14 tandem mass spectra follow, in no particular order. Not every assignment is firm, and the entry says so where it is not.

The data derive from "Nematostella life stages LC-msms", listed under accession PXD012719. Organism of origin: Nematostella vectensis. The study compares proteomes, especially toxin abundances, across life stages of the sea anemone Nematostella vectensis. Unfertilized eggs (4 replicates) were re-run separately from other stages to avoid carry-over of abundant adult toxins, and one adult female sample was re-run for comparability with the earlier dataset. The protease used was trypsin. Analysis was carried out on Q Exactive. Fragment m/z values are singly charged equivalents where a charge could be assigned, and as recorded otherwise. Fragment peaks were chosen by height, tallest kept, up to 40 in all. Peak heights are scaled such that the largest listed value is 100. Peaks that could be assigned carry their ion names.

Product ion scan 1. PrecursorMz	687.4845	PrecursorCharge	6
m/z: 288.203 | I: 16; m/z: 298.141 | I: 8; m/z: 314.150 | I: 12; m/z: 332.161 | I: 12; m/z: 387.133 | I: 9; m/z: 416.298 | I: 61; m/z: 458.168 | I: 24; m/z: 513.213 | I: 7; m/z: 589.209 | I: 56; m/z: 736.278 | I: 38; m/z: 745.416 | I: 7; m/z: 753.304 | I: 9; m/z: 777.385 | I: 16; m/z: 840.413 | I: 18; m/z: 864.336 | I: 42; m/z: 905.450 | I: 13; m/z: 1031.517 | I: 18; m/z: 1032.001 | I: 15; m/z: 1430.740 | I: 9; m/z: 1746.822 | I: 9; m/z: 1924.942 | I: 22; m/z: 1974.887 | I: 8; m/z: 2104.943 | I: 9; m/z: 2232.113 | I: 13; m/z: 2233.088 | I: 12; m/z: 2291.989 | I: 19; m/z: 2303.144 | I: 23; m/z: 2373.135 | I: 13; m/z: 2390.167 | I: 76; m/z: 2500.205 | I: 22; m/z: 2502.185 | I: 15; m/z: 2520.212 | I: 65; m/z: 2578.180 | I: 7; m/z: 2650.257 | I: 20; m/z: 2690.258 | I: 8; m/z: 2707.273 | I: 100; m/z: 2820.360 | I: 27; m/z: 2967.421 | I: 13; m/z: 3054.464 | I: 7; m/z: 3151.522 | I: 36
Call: no reliable match

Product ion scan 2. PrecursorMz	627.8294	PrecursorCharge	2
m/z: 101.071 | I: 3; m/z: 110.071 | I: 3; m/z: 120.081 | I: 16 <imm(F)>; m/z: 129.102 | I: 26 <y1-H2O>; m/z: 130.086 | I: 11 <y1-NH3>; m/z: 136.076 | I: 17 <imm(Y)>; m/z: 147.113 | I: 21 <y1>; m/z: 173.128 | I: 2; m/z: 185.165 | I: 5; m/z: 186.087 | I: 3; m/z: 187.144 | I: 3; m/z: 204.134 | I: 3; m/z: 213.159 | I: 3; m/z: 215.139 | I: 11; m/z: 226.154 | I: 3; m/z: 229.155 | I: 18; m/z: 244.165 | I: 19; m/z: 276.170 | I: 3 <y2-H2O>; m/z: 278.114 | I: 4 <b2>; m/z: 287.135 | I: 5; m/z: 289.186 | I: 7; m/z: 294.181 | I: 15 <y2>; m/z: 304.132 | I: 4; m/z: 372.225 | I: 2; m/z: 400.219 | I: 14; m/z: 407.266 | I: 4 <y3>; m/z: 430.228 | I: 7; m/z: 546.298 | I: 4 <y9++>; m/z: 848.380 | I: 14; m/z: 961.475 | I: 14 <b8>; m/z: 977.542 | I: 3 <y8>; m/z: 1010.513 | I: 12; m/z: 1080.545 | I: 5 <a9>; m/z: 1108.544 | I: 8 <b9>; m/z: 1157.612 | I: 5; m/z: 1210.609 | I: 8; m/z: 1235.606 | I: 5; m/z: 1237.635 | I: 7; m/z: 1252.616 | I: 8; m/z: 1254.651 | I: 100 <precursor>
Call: YNEGRVEIFK (confidence 85%)
Formula: C57H87N15O17
Backbone bonds with an ion: 5 of 9
From protein: SRCR domain-containing protein (NEMVEDRAFT_v1g152446, A7TAJ1)
Order not fixed by the main ion series: E3-E7

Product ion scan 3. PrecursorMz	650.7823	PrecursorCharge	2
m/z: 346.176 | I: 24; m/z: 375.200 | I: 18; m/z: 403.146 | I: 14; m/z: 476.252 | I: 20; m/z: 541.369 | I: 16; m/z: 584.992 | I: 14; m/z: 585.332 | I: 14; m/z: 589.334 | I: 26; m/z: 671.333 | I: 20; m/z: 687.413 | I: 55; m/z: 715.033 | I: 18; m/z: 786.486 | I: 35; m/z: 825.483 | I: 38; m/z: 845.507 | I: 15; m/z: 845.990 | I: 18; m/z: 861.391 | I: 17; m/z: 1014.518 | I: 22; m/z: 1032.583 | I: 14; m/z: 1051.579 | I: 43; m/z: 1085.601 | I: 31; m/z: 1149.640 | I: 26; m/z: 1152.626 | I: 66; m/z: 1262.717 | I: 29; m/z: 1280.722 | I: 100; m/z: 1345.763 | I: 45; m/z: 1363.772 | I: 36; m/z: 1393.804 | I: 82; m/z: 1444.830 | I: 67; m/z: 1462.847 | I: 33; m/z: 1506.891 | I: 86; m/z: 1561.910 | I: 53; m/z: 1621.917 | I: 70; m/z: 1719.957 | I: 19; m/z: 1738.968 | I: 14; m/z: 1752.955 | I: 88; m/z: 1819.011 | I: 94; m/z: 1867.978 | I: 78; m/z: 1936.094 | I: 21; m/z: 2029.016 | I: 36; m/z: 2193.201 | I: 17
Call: none found

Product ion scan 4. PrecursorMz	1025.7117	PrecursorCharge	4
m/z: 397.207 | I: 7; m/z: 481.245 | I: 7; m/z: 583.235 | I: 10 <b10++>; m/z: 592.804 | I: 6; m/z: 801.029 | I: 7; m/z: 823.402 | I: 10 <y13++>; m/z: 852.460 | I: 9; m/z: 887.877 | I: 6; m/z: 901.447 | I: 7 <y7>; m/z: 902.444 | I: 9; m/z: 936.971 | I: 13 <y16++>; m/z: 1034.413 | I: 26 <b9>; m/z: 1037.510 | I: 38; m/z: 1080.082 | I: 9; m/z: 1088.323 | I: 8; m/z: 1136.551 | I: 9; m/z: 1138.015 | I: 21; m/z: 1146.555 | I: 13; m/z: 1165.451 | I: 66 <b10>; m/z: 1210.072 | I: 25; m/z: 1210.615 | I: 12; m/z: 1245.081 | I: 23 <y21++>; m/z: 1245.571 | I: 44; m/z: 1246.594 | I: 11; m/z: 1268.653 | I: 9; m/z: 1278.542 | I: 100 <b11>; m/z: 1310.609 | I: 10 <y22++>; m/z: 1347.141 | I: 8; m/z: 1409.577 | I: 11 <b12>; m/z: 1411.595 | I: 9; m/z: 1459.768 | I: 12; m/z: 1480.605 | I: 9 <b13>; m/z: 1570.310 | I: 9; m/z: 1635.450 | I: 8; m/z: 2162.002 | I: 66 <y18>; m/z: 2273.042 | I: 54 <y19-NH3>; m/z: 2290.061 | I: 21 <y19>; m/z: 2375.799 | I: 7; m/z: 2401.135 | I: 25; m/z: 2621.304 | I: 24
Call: [Acetyl]-ADQSDRFDGMLMAMAQQC[Carbamidomethyl]EGGIHELLDHFFGFLDR (confidence 90%)
Formula: C177H263N49O56S4
Backbone bonds with an ion: 11 of 34
From protein: Nuclear migration protein nudC (NEMVEDRAFT_v1g161193, A7RPB6)
Order not fixed by the main ion series: A1-G9, A15-Q16, C18-E19, G20-I22, H23-H28, F29-R35

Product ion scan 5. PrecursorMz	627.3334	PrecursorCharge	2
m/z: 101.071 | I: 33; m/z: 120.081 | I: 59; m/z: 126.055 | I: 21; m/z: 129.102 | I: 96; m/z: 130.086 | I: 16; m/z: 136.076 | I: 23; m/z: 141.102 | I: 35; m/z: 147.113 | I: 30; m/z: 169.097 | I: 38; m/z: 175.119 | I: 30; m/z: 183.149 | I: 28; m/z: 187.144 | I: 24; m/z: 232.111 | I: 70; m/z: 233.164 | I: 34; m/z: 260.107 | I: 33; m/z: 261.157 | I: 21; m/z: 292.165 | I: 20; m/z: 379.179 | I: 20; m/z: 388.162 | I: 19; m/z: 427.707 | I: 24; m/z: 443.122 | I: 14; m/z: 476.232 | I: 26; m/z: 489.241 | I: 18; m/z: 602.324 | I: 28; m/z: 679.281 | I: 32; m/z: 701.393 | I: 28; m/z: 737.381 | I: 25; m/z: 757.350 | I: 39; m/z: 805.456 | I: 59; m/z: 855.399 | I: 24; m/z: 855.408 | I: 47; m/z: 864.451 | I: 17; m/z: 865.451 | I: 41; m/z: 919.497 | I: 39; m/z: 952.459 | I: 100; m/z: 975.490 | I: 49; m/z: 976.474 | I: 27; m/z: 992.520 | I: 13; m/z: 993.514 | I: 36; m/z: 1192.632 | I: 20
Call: unidentified

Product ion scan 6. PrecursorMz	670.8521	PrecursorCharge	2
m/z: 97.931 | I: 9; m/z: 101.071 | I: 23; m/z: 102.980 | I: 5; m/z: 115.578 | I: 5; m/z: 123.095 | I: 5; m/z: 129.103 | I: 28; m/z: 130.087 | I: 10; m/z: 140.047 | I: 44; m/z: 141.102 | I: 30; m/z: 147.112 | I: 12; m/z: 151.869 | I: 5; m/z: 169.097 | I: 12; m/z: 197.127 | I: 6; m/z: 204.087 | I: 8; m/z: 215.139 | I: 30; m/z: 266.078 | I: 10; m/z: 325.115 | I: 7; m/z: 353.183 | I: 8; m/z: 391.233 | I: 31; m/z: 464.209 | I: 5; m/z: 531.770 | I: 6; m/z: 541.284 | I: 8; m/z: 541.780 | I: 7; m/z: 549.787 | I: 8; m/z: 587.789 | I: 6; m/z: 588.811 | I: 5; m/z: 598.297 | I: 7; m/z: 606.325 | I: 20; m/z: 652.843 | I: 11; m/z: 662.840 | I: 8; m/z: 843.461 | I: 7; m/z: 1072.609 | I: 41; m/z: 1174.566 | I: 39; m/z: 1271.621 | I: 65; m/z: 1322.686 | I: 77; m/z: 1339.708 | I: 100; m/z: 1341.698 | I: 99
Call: no reliable match

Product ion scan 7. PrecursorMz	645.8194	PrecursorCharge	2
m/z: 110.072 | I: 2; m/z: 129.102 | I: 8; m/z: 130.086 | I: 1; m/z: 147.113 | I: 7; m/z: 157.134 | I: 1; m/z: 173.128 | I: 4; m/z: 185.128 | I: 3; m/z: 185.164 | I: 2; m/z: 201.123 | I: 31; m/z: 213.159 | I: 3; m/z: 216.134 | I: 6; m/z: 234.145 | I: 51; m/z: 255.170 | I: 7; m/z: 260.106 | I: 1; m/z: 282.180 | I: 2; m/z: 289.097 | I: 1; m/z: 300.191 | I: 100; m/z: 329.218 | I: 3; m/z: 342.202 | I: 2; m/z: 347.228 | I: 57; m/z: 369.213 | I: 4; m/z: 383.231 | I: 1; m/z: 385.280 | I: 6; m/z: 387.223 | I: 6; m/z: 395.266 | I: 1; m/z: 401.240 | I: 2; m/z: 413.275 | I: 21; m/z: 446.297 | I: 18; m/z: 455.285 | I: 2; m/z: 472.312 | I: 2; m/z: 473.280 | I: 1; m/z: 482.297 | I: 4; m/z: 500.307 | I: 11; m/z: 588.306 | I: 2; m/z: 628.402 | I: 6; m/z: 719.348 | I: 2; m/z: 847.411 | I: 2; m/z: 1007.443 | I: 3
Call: unassigned

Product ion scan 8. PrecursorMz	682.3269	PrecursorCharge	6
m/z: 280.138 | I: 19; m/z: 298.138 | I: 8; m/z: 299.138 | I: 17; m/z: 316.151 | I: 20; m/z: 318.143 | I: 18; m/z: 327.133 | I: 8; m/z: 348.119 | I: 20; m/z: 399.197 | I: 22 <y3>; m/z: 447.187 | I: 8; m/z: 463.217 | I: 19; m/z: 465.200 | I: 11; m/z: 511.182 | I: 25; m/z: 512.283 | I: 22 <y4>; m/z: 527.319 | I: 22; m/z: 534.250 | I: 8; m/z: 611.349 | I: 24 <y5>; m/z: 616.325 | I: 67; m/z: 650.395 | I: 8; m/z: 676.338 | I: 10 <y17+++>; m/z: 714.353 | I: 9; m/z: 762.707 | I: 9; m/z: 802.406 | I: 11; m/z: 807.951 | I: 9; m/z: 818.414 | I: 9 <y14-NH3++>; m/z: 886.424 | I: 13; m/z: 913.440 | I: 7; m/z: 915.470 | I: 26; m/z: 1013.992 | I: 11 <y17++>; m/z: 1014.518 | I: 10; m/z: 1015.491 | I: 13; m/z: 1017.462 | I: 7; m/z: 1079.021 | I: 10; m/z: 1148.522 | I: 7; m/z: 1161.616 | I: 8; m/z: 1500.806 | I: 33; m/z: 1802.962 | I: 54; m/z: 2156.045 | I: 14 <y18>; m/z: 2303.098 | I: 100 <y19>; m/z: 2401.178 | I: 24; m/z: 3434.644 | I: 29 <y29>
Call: DNYYVDDIKDIADFVFEMDKQTYGHDNLIVIHDK (confidence 60%)

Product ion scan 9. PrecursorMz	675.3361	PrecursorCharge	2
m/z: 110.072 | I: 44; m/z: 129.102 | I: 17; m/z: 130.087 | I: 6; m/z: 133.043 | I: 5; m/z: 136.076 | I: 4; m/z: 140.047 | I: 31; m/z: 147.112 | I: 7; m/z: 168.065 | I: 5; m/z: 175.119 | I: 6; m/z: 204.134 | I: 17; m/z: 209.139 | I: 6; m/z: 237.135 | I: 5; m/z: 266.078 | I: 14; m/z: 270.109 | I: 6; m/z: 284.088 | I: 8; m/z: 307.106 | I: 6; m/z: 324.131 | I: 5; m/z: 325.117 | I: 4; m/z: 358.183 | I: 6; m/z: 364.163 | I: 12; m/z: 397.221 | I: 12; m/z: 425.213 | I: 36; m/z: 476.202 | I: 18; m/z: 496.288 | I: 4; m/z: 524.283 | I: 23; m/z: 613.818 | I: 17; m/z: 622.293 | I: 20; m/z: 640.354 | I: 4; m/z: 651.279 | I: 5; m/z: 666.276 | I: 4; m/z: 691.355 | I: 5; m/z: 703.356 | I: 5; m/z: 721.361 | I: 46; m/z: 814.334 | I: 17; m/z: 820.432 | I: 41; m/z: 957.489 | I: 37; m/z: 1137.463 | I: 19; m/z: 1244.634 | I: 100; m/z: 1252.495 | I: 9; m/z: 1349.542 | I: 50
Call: no peptide assigned

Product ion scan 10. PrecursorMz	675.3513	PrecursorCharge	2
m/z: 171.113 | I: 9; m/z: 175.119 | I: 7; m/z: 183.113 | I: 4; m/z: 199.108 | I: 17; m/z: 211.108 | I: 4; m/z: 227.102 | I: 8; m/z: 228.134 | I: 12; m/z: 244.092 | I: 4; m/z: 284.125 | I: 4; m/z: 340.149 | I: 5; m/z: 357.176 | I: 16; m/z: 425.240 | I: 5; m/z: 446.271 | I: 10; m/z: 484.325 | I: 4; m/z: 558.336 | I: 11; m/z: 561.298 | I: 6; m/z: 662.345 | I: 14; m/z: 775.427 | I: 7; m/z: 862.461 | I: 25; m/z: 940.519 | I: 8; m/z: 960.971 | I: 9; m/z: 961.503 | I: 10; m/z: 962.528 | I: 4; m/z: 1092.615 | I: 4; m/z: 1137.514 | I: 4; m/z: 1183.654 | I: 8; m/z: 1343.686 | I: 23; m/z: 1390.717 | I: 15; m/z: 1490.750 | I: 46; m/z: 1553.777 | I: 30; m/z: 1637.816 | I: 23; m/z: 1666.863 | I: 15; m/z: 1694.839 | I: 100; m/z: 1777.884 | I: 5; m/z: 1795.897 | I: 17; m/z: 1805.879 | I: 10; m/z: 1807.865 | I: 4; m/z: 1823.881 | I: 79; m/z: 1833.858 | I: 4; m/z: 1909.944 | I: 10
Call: not identified

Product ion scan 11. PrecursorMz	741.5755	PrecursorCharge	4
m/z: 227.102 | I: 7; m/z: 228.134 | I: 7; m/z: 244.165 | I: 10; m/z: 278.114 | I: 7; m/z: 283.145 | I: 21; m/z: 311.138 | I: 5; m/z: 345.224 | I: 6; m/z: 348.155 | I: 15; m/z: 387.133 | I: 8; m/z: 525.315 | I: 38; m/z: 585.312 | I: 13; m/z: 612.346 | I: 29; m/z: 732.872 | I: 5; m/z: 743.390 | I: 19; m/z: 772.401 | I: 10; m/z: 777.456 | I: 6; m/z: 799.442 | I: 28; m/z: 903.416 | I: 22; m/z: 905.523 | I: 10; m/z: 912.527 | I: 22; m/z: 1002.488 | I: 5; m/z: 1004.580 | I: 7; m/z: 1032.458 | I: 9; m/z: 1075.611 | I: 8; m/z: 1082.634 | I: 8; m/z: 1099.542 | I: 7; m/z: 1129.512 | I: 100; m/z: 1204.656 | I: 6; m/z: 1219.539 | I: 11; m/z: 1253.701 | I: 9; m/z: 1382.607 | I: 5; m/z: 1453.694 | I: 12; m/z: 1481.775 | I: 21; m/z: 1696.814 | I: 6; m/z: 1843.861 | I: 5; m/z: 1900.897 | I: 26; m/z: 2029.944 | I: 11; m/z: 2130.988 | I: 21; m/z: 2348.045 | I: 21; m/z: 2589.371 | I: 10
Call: unassigned

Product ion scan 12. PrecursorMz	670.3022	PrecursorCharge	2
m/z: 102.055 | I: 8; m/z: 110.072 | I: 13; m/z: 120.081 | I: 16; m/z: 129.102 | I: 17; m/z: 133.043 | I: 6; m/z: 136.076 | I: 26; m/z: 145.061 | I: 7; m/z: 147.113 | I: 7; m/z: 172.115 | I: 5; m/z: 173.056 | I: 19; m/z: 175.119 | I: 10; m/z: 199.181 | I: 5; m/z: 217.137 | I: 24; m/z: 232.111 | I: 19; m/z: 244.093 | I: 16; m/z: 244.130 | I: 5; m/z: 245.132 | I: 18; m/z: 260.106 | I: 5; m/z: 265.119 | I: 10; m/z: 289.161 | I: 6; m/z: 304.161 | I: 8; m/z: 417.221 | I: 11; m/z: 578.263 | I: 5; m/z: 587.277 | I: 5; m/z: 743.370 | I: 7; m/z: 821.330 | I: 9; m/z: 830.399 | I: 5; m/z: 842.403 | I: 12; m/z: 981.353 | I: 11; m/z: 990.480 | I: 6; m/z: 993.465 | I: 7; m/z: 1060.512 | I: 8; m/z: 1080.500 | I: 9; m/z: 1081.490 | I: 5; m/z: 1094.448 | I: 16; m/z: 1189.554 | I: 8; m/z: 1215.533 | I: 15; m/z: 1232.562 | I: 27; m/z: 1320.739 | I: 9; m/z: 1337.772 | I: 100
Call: unassigned

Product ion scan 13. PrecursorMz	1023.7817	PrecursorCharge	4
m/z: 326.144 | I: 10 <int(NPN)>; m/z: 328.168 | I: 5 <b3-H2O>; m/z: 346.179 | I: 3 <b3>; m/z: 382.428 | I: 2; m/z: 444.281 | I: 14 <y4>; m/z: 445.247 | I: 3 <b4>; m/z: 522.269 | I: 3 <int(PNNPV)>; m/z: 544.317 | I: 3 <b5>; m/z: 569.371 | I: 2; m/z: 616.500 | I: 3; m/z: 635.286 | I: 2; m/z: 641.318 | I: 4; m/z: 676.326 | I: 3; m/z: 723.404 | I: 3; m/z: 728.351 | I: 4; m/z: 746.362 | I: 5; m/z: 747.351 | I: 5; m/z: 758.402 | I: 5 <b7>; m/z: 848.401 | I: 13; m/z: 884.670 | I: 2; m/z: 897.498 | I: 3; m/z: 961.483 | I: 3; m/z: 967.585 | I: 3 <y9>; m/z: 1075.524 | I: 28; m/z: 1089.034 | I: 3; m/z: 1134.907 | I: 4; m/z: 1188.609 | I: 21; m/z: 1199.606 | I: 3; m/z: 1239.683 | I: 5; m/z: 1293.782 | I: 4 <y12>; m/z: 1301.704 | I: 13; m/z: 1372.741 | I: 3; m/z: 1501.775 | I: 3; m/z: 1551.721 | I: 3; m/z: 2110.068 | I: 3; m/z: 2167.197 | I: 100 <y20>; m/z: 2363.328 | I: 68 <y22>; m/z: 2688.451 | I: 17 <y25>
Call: LTMVVDVSC[Carbamidomethyl]DIGNPNNPVPFIENATTPTKPVDVLPLSK (confidence 90%)
Formula: C181H295N45O58S2
Backbone bonds with an ion: 10 of 37
From protein: Saccharopine dehydrogenase [NAD(+), L-lysine-forming] (NEMVEDRAFT_v1g165768, A7S2W5)
Order not fixed by the main ion series: L1-M3, D6-V7, S8-N13, P14-N16, P17-V18, P19-T26, P27-K29, P30-L34, P35-K38

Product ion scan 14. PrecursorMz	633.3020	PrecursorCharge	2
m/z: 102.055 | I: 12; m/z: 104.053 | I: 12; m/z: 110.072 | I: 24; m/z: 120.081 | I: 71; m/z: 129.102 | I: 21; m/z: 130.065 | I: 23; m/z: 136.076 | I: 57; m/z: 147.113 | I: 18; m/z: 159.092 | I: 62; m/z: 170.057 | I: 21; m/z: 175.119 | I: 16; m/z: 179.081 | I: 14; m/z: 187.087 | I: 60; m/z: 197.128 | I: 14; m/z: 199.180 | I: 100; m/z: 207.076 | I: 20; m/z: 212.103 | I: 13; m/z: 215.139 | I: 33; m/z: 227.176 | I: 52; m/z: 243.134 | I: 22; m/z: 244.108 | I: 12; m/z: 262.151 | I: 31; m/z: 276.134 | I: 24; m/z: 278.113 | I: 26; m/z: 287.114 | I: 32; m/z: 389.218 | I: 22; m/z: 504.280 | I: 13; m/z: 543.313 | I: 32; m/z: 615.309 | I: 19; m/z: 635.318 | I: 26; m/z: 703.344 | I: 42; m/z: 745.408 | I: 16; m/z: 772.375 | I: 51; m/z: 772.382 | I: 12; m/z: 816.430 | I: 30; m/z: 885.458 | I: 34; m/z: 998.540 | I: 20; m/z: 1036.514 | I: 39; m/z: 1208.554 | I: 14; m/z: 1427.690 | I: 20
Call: no peptide assigned